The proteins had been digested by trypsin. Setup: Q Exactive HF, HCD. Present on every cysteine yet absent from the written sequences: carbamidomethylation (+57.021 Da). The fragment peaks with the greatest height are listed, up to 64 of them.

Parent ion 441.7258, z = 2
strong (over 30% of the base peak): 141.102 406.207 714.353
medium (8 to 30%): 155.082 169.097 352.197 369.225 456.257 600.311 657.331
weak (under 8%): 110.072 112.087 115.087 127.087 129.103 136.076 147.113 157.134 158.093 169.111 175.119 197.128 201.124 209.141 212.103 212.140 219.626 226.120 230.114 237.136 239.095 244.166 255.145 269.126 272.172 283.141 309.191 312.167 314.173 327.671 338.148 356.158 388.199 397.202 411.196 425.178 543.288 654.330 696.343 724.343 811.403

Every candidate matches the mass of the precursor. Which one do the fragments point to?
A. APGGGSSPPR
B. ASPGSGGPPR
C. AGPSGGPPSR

Answer: A, APGGGSSPPR.

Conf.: near certain
Assignments:
175.119,y1+
272.172,y2+
369.225,y3+
456.257,y4+
543.288,y5+
600.311,y6+
657.331,y7+
714.353,y8+
811.403,y9+
406.207,y9++
169.097,b2+
226.120,b3+
283.141,b4+
158.093,y1-NH3+
255.145,y2-NH3+
352.197,y3-NH3+
696.343,y8-H2O+
397.202,y9-H2O++
141.102,a2+
127.087,internal PG-CO
155.082,internal PG
212.103,internal PGG
269.126,internal PGGG
356.158,internal PGGGS
112.087,Imm-R-NH3